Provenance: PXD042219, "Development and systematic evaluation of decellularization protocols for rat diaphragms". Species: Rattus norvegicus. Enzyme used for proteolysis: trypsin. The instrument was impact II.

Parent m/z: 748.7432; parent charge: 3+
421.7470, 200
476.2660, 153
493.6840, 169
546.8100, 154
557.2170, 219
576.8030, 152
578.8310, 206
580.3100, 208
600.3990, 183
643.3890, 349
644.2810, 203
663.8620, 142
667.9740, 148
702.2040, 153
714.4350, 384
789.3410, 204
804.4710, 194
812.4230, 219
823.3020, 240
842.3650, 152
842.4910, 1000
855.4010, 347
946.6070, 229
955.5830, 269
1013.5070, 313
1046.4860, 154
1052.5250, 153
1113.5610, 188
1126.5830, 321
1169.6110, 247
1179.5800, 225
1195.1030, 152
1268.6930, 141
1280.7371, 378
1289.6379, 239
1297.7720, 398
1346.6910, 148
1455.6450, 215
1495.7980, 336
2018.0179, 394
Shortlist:
1. LLLMAGPSEDVYLQAANALVR	90%
Chemical formula: C100H166N26O30S
Matched intensity: 32%
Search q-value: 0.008
Specificity: one end was not made by the enzyme
Order not shown by the fragments: L3-V11, A16-R21
Matched peaks: 421.7470: y8++, 643.3890: y6, 714.4350: y7, 842.4910: y8, 955.5830: y9, 1126.5830: b11, 1289.6379: b12, 2018.0179: y19